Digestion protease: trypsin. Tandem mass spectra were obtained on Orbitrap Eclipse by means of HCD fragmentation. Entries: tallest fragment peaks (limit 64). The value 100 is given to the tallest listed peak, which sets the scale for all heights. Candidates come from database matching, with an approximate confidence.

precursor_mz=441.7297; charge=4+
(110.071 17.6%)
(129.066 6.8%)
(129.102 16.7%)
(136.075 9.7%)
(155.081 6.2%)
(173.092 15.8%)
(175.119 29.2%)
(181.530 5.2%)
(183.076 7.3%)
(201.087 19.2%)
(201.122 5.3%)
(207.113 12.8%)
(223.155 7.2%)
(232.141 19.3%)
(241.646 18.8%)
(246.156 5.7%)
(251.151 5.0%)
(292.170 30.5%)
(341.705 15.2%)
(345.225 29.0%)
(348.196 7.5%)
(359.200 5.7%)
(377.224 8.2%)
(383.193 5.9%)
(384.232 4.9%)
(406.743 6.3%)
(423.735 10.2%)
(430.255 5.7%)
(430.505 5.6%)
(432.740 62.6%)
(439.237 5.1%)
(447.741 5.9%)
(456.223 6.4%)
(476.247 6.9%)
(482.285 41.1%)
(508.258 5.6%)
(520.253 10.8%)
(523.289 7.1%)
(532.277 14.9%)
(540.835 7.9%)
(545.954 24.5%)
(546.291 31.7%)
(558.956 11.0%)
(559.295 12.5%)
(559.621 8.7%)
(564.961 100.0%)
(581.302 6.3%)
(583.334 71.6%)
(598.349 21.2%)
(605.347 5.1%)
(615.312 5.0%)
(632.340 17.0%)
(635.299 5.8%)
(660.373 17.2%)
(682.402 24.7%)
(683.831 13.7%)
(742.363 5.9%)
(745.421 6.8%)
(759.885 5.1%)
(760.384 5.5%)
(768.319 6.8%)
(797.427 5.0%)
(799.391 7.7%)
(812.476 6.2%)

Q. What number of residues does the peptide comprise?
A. Residues: 16.

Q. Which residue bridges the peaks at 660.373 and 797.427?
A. The gap is 137.054, which matches histidine (H), residue mass 137.059.

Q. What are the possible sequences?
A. AGLRPASC(cam)GPHKELDR
Confidence in the match: 99%

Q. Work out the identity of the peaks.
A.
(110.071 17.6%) [imm H]
(129.066 6.8%) [b2]
(129.102 16.7%) [?]
(136.075 9.7%) [?]
(155.081 6.2%) [?]
(173.092 15.8%) [?]
(175.119 29.2%) [y1]
(181.530 5.2%) [?]
(183.076 7.3%) [?]
(201.087 19.2%) [?]
(201.122 5.3%) [?]
(207.113 12.8%) [?]
(223.155 7.2%) [?]
(232.141 19.3%) [?]
(241.646 18.8%) [?]
(246.156 5.7%) [?]
(251.151 5.0%) [?]
(292.170 30.5%) [?]
(341.705 15.2%) [?]
(345.225 29.0%) [?]
(348.196 7.5%) [?]
(359.200 5.7%) [?]
(377.224 8.2%) [?]
(383.193 5.9%) [?]
(384.232 4.9%) [?]
(406.743 6.3%) [?]
(423.735 10.2%) [?]
(430.255 5.7%) [?]
(430.505 5.6%) [?]
(432.740 62.6%) [?]
(439.237 5.1%) [y7-NH3(2+)]
(447.741 5.9%) [y7(2+)]
(456.223 6.4%) [y12(3+)]
(476.247 6.9%) [y8(2+)]
(482.285 41.1%) [?]
(508.258 5.6%) [y13(3+)]
(520.253 10.8%) [?]
(523.289 7.1%) [?]
(532.277 14.9%) [y4]
(540.835 7.9%) [?]
(545.954 24.5%) [y14(3+)]
(546.291 31.7%) [y14(3+)+i]
(558.956 11.0%) [?]
(559.295 12.5%) [?]
(559.621 8.7%) [?]
(564.961 100.0%) [y15(3+)]
(581.302 6.3%) [?]
(583.334 71.6%) [?]
(598.349 21.2%) [?]
(605.347 5.1%) [?]
(615.312 5.0%) [?]
(632.340 17.0%) [?]
(635.299 5.8%) [y11(2+)]
(660.373 17.2%) [y5]
(682.402 24.7%) [?]
(683.831 13.7%) [y12(2+)]
(742.363 5.9%) [?]
(745.421 6.8%) [?]
(759.885 5.1%) [?]
(760.384 5.5%) [?]
(768.319 6.8%) [?]
(797.427 5.0%) [y6]
(799.391 7.7%) [?]
(812.476 6.2%) [?]